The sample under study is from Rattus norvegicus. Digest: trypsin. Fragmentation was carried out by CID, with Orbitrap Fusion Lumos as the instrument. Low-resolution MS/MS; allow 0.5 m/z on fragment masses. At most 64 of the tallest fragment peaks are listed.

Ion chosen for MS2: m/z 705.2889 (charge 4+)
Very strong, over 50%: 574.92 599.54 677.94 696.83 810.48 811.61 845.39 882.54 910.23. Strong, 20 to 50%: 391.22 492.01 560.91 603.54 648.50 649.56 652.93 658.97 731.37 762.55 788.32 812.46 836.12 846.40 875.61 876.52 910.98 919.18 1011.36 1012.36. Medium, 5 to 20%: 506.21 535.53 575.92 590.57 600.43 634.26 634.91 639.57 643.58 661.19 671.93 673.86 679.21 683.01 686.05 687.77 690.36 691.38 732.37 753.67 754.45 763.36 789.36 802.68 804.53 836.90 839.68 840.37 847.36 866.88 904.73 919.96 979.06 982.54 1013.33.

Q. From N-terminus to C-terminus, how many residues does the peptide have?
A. Peptide length = 24 residues.

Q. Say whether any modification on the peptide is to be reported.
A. Reportable modification: yes; a TMT 6/10/11-plex tag on the N-terminus, carbamidomethylation on C2 and carbamidomethylation on C5.

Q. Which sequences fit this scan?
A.
1. (+229.16)-DC(+57.02)SSC(+57.02)GDHFNPDGASHGGPQDTDR | almost certain, 98%

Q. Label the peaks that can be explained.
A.
* 391.22 = y3
* 506.21 = y4
* 574.92 = b8^2+
* 599.54 = y12^2+
* 603.54 = y17^3+
* 634.26 = y5
* 661.19 = b4-18
* 677.94 = b17^3+
* 679.21 = b4
* 731.37 = y6
* 732.37 = y6 iso1
* 762.55 = y15^2+
* 788.32 = y7
* 789.36 = y7 iso1
* 811.61 = b12^2+
* 836.12 = y16^2+
* 845.39 = y8
* 846.40 = y8 iso1
* 875.61 = b14^2+
* 904.73 = y17^2+
* 919.18 = b15^2+
* 982.54 = y9
* 1011.36 = b7
* 1012.36 = b7 iso1

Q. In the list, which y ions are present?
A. y3, y4, y5, y6, y7, y8, y9, y12, y15, y16 and y17.

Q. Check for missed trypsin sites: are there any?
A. No missed cleavages.

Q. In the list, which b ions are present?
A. b4, b7, b8, b12, b14, b15 and b17.